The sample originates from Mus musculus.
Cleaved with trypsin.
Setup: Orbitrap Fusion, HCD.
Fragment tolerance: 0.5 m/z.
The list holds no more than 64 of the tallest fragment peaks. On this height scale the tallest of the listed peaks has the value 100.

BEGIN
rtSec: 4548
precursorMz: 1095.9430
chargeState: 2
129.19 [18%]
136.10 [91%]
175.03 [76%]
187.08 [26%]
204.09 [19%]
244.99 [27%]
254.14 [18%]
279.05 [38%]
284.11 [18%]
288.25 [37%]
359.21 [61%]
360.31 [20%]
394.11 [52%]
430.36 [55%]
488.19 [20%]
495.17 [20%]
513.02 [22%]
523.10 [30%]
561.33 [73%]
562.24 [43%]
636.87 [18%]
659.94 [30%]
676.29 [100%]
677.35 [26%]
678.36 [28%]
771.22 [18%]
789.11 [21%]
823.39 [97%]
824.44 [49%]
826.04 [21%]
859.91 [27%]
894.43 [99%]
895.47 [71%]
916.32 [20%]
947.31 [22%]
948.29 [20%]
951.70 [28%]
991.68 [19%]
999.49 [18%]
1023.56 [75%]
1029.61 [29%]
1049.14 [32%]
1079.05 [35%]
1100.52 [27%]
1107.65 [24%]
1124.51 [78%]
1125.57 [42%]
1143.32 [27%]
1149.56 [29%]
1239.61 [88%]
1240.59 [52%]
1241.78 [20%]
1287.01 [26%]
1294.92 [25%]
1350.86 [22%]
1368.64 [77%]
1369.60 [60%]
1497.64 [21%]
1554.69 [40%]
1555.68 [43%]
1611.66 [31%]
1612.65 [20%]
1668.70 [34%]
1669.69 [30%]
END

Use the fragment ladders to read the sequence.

The precursor, m/z 1095.9430 with charge state 2+, has neutral mass 2189.871 Da.

The y series goes from the C-terminus, and its starting value is water plus a proton (19.018):
y1 175.03: +156.01 = R
y2 288.25: +113.22 = L/I
y3 359.21: +70.96 = A
y4 430.36: +71.15 = A
y5 561.33: +130.97 = M
y6 676.29: +114.96 = D
y7 823.39: +147.10 = F
y8 894.43: +71.04 = A
y9 1023.56: +129.13 = E
y10 1124.51: +100.95 = T
y11 1239.61: +115.10 = D
y12 1368.64: +129.03 = E
y13 1497.64: +129.00 = E
y14 1554.69: +57.05 = G
y15 1611.66: +56.97 = G
y16 1668.70: +57.04 = G
From: last y ion; to: whole peptide (MH+); difference: 522.18 = a gap that this step does not resolve

b ions read from the N-terminal end; the starting point is a proton (1.007):
b2 279.05: +278.04 = a gap consistent with D + Y, or F + M, or M + M(+15.99)
b3 394.11: +115.06 = D
b4 523.10: +128.99 = E

Sequence with mass gaps: [278.04]DEGGGEEDTEAFDMAALR. L stands for leucine or isoleucine, which have the same mass.

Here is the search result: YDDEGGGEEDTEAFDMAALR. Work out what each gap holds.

The gap of 278.04 is YD, calculated 278.090.
Whole peptide: calculated 2189.870 Da, measured 2189.871.

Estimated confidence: 99%
Ion assignments: 676.29 is y6 | 894.43 is y8 | 823.39 is y7 | 1239.61 is y11 | 1124.51 is y10 | 1368.64 is y12 | 175.03 is y1 | 1023.56 is y9 | 561.33 is y5 | 895.47 is y8 M+1 | 359.21 is y3 | 1369.60 is y12 M+1 | 430.36 is y4 | 1240.59 is y11 M+1 | 394.11 is b3 | 824.44 is y7 M+1 | 1555.68 is y14 M+1 | 1125.57 is y10 M+1 | 1554.69 is y14 | 279.05 is b2 | 288.25 is y2 | 1668.70 is y16 | 1611.66 is y15 | 1669.69 is y16 M+1 | 523.10 is b4 | 677.35 is y6 M+1 | 1497.64 is y13 | 826.04 is y16-H2O++ | 1612.65 is y15 M+1 | 495.17 is a4 | 360.31 is y3 M+1